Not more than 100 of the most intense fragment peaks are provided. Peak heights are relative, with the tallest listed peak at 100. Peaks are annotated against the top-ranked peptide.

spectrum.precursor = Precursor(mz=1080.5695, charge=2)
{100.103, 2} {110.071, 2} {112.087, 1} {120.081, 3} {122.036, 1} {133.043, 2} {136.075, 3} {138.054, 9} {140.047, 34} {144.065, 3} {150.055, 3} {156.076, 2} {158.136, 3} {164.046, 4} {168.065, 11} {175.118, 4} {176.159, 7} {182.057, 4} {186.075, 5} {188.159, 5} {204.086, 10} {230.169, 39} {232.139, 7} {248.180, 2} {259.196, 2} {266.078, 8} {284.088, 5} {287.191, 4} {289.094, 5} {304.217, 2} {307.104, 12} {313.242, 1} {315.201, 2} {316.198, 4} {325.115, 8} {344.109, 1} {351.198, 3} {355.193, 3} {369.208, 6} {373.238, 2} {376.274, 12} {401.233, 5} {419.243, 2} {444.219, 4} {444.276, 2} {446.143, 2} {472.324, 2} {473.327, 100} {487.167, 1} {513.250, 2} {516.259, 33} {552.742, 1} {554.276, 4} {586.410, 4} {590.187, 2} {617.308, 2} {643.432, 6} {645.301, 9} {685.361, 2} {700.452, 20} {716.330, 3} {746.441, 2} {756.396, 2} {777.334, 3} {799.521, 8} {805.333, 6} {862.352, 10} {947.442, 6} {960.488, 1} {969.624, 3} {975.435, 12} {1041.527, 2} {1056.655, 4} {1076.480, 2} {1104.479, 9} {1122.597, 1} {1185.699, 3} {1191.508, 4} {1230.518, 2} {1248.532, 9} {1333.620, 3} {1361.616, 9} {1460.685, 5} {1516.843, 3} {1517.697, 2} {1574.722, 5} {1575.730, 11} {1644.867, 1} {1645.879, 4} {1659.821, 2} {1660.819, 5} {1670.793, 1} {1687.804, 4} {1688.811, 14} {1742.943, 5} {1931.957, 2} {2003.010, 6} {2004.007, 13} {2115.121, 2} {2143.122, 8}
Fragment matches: 376.27 (y1 +K[TMT6plex]), 473.33 (y2 +P), 586.41 (y3 +L), 643.43 (y4 +G), 700.45 (y5 +G), 799.52 (y6 +V), 969.62 (y8 +GI), 1056.66 (y9 +S), 1185.70 (y10 +E), 1644.87 (y14), 287.19 (b1 +[TMT6plex]-G), 401.23 (b2 +N), 516.26 (b3 +D), 645.30 (b4 +E), 805.33 (b5 +C[Carbamidomethyl]), 862.35 (b6 +G), 975.44 (b7 +I), 1104.48 (b8 +E), 1191.51 (b9 +S), 1248.53 (b10 +G), 1361.62 (b11 +I), 1460.69 (b12 +V), 1517.70 (b13 +G), 1574.72 (b14 +G), 1687.80 (b15 +L), 1230.52 (b10-H2O), 1670.79 (b15-NH3), 259.20 (a1), 373.24 (a2), 617.31 (a4), 777.33 (a5), 947.44 (a7), 1076.48 (a8), 1333.62 (a11), 1659.82 (a15), 133.04 (immonium C(cam)), 230.17 (whole tag)
Interpretation: [TMT6plex]-GNDEC[Carbamidomethyl]GIESGIVGGLPK[TMT6plex] 99%
Modified residues: a TMT 6/10/11-plex tag on the N-terminus, carbamidomethylation on C5 and a TMT 6/10/11-plex tag on K17 | Formula: C86[13C]8H156N22[15N]2O31S | Bonds covered: 16 of 16 | Protein match: Peptidase C1A papain C-terminal domain-containing protein (NEMVEDRAFT_v1g191860, A7SNX0) | Position in protein: 238-254 | Precursor neutral mass: 2159.124 Da

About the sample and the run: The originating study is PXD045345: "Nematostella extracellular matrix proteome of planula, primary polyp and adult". Sample from Nematostella vectensis. Recorded for this sample: material: decellularized mesoglea (extracellular matrix). Proteins were cut into peptides with trypsin. Instrument: Q Exactive.